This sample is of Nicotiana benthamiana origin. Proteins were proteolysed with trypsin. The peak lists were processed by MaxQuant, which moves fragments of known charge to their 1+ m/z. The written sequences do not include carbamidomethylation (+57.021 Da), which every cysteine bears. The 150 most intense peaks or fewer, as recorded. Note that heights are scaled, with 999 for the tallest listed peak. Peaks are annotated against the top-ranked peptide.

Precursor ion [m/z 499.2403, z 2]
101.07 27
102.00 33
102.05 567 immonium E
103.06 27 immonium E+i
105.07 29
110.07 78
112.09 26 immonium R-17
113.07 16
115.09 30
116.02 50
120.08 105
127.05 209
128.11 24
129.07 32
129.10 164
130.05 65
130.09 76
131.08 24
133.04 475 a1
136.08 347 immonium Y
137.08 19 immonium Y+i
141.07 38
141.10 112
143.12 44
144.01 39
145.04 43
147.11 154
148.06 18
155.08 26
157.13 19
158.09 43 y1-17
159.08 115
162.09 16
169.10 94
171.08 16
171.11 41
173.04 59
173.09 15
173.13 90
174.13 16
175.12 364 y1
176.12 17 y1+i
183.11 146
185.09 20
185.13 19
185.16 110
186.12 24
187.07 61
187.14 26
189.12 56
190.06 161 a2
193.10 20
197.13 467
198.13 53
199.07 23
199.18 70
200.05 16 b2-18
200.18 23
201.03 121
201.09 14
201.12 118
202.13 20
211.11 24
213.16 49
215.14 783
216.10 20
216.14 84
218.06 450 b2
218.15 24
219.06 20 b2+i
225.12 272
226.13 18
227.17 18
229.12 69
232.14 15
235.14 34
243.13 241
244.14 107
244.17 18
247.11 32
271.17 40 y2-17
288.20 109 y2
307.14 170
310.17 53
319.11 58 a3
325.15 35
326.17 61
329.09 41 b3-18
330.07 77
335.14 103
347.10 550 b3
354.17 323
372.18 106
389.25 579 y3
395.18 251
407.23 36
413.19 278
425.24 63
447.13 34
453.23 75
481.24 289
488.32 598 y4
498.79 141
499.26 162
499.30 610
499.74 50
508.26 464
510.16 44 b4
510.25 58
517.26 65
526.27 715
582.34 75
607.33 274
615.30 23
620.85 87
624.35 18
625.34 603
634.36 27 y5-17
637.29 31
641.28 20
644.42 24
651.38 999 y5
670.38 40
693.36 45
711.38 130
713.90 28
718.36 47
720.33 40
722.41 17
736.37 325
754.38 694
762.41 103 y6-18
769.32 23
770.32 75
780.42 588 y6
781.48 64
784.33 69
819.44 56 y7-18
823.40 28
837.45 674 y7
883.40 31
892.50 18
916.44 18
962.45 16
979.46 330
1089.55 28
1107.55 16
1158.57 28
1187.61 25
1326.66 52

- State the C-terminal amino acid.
  R = arginine.

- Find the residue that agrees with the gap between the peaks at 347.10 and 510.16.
  The gap is 163.06, which matches tyrosine (Y), residue mass 163.06.

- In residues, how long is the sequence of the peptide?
  8 residues in total.

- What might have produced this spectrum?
  #1 CGEYVTIR	99%